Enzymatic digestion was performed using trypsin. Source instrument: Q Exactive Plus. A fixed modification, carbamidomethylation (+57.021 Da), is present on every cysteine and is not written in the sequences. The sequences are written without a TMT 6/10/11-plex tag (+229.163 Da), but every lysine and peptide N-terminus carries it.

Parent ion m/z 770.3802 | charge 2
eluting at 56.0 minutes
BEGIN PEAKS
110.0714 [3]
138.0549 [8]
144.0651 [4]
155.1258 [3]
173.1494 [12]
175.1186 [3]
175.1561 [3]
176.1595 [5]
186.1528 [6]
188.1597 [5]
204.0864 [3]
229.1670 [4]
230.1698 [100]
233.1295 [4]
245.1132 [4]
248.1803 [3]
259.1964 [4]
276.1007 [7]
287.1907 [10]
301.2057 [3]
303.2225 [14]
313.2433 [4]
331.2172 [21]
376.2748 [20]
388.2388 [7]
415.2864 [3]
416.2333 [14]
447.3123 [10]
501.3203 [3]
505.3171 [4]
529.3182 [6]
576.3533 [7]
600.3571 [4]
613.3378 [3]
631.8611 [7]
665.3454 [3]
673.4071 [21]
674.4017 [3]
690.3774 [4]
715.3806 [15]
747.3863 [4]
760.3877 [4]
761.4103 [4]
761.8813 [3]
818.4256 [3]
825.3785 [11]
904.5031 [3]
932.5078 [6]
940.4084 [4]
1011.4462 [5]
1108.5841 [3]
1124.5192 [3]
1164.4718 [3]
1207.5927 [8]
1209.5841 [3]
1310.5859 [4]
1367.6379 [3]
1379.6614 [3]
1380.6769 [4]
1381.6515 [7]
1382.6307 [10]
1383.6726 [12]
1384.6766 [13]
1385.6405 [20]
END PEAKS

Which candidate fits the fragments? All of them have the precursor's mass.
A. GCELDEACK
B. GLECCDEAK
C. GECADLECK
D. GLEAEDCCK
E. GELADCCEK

E
The counts of b and y ions that match are 3 for A, 7 for B, 6 for C, 7 for D and 13 for E.

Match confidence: 0.99
Peak annotations:
- y1, 376.2748
- y2, 505.3171
- y3, 665.3454
- y4, 825.3785
- y5, 940.4084
- y6, 1011.4462
- y7, 1124.5192
- b1, 287.1907
- b2, 416.2333
- b3, 529.3182
- b4, 600.3571
- b5, 715.3806
- b8, 1164.4718
- a1, 259.1964
- a2, 388.2388
- a3, 501.3203
- whole tag, 230.1698